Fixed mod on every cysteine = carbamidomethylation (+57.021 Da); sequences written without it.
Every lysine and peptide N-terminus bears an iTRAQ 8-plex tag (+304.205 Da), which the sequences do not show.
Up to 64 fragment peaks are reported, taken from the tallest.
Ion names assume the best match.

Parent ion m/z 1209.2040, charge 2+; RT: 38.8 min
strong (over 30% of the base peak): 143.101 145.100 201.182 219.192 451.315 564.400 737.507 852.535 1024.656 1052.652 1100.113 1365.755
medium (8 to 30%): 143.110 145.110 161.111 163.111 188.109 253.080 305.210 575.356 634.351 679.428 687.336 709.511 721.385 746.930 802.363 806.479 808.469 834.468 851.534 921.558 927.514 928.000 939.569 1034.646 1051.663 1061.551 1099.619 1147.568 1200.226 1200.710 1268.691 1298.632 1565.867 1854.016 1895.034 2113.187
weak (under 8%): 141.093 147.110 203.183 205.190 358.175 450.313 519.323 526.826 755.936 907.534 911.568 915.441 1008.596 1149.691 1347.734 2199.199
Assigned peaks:
451.315 y1 +K
564.400 y2 +L
679.428 y3 +D
808.469 y4 +E
907.534 y5 +V
1008.596 y6 +T
1268.691 y8 +PY
1365.755 y9 +P
1565.867 y11 +SL
737.507 b1 +K
852.535 b2 +D
939.569 b3 +S
1052.652 b4 +L
1149.691 b5 +P
755.936 b8(2+) +PYT
1854.016 b11 +VED
927.514 b11(2+)
1347.734 y9-H2O
921.558 b3-H2O
1034.646 b4-H2O
746.930 b8-H2O(2+)
709.511 a1
911.568 a3
1024.656 a4
358.175 PPY internal
687.336 PPYTVE internal
305.210 intact tag
Sequence: KDSLPPYTVEDLK
Assignment confidence: confident, 99%
Mods: only the fixed ones; Chemical formula: C89[13C]21H181N24[15N]3O32; Calculated mass: 2416.3982 Da; Explained intensity: 54%; Bond coverage: 11 of 12; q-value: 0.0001; Precursor neutral mass: 2416.393 Da; Order taken from the database: P6-Y7

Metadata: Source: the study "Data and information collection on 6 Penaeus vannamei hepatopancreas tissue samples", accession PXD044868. Species sampled: Penaeus vannamei. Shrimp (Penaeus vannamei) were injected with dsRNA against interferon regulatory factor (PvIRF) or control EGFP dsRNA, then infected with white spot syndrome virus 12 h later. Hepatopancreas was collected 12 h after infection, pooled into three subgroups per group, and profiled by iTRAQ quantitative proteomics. Experimental condition: material: hepatopancreas; treatment: white spot syndrome virus infection; time: 12 h post infection. The proteins had been digested by trypsin. MS used: Q Exactive HF.